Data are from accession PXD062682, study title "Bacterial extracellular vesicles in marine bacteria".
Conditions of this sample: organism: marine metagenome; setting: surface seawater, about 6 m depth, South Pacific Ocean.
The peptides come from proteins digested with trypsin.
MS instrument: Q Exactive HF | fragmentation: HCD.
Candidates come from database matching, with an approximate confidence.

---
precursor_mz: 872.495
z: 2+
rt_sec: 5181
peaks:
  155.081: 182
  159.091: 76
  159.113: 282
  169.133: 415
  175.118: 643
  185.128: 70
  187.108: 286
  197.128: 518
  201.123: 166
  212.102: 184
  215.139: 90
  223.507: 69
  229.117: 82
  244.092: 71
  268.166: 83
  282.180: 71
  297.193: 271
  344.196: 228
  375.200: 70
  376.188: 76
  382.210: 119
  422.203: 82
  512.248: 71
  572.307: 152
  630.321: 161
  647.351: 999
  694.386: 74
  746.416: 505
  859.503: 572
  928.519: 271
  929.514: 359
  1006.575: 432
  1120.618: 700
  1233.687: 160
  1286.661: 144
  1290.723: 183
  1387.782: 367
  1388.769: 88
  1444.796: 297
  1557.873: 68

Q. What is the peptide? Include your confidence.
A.
* SVLGPGLNFIVPFLDR (high, 99%)

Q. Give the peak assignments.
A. 175.12 -> y1 | 647.35 -> y5 | 746.42 -> y6 | 859.50 -> y7 | 1006.58 -> y8 | 1120.62 -> y9 | 1233.69 -> y10 | 1290.72 -> y11 | 1387.78 -> y12 | 694.39 -> y12++ | 1444.80 -> y13 | 1557.87 -> y14 | 187.11 -> b2 | 630.32 -> y5-NH3 | 282.18 -> b3-H2O | 159.11 -> a2 | 155.08 -> int GP | 169.13 -> int VP-CO | 197.13 -> int VP | 201.12 -> int LD-CO | 212.10 -> int GPG | 229.12 -> int LD | 268.17 -> int LGP | 344.20 -> int VPF | 375.20 -> int LNF | 376.19 -> int FLD | 382.21 -> int PGLN

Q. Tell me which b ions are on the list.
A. b2.